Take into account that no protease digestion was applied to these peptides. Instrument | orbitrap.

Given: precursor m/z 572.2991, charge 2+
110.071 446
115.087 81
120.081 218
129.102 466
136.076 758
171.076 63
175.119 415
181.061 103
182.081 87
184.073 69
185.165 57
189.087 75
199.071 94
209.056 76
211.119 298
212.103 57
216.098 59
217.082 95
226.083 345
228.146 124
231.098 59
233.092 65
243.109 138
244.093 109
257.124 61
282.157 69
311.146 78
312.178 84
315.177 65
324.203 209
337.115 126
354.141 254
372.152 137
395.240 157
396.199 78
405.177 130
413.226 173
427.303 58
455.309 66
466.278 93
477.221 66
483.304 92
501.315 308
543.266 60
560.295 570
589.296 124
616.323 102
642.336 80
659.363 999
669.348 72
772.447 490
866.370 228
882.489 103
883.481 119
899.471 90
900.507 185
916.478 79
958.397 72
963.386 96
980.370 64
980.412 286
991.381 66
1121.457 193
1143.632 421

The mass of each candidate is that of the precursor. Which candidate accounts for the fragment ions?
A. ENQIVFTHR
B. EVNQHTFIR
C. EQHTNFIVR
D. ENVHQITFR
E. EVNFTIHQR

A
b and y ions matched in the spectrum: 9 for A, 1 for B, 1 for C, 3 for D and 1 for E.

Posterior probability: 0.99
Marked peaks:
- 110.071: immonium H
- 120.081: immonium F
- 175.119: y1
- 216.098: a2
- 226.083: b2-H2O
- 243.109: int. NQ
- 244.093: b2
- 312.178: y2
- 354.141: b3-H2O
- 372.152: b3
- 396.199: y3-NH3
- 413.226: y3
- 543.266: y4-NH3
- 560.295: y4
- 642.336: y5-NH3
- 659.363: y5
- 772.447: y6
- 882.489: y7-H2O
- 883.481: y7-NH3
- 900.507: y7